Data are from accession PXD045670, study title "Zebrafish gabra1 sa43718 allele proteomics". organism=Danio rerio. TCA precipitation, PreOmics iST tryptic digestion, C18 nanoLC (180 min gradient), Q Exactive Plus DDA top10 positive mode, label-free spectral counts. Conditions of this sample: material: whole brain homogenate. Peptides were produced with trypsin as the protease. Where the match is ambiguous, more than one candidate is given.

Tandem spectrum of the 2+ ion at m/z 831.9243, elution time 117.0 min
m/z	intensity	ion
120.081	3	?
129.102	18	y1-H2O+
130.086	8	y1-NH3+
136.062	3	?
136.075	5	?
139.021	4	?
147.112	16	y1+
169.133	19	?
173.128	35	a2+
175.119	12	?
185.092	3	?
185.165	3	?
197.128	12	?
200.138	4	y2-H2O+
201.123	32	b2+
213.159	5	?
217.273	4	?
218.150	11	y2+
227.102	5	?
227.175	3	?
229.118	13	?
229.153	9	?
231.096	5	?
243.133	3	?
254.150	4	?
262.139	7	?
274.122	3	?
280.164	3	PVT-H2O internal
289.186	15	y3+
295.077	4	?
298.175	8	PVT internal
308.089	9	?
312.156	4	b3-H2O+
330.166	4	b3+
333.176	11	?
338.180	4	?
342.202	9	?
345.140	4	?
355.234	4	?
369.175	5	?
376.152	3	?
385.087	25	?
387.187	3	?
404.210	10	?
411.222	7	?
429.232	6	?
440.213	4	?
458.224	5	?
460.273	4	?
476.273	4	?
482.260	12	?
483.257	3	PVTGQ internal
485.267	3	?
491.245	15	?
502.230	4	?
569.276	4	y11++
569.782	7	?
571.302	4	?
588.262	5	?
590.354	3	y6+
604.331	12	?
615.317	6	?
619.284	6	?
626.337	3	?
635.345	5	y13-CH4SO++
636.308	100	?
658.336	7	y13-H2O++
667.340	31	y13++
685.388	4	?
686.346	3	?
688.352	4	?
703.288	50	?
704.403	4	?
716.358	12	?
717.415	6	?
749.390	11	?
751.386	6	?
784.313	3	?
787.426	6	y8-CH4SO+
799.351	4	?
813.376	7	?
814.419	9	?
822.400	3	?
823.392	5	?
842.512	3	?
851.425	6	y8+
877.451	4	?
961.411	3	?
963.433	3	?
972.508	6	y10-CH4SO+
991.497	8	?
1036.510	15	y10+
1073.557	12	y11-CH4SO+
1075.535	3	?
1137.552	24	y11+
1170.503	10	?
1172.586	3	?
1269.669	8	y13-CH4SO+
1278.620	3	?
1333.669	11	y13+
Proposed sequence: SLEPVTGQM[Oxidation]NSTIAAK (confidence 0.99)
Modified residues: oxidation on M9
Elemental formula: C69H119N19O26S
Monoisotopic mass: 1661.8294 Da
Precursor mass error: +2.8 ppm
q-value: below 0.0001
Measured neutral mass: 1661.834 Da
Order taken from the database: S1-L2, P4-V5, G7-Q8, M9-N10, S11-I13